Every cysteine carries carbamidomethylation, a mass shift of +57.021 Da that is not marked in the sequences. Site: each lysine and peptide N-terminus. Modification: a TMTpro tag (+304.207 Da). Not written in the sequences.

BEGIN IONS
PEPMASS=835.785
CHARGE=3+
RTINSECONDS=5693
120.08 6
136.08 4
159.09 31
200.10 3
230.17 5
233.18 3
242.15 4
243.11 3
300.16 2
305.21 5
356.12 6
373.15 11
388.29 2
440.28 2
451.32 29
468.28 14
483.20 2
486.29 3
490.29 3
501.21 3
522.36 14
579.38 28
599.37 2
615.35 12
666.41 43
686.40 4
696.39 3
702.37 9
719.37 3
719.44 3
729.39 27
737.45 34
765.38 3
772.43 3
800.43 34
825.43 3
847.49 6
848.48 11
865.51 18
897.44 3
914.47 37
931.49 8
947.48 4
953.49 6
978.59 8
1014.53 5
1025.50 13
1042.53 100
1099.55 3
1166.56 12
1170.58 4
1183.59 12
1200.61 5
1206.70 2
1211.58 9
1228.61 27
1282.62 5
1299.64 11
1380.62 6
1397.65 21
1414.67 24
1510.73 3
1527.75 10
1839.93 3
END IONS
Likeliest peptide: YFNANQWADLLQASGAK (prob. 0.99)
Modified residues: only the fixed ones; Molecular formula: C102[13C]14H175N25[15N]4O32; Theoretical neutral mass: 2504.3309 Da; Intensity explained: 86%; Backbone bonds with an ion: 16 of 16; Species: Rattus norvegicus; Order taken from the database: none
Matched peaks: 120.08 (Imm-F) | 136.08 (Imm-Y) | 159.09 (Imm-W) | 200.10 (internal-QA) | 242.15 (internal-LQ) | 243.11 (internal-NQ) | 300.16 (internal-ADL) | 305.21 (whole tag) | 373.15 (internal-WAD) | 440.28 (a1) | 451.32 (y1) | 468.28 (b1) | 501.21 (internal-QWAD) | 522.36 (y2) | 579.38 (y3) | 615.35 (b2) | 666.41 (y4) | 719.44 (y5-18) | 729.39 (b3) | 737.45 (y5) | 772.43 (a4) | 800.43 (b4) | 847.49 (y6-18) | 848.48 (y6-17) | 865.51 (y6) | 897.44 (b5-17) | 914.47 (b5) | 978.59 (y7) | 1014.53 (a6) | 1025.50 (b6-17) | 1042.53 (b6) | 1200.61 (a7) | 1206.70 (y9) | 1211.58 (b7-17) | 1228.61 (b7) | 1282.62 (b8-17) | 1299.64 (b8) | 1397.65 (b9-17) | 1414.67 (b9) | 1510.73 (b10-17) | 1527.75 (b10) | 1839.93 (b13)

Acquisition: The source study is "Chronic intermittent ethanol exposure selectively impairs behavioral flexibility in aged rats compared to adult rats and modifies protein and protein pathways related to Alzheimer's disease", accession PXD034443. Material from Rattus norvegicus was analysed. Experimental condition: material: hippocampus; time: young adult (8 weeks old at start); tmt mix: ethanol gavage and water gavage rats; fraction: 17. The sample was digested using trypsin. Instrument | Q Exactive HF.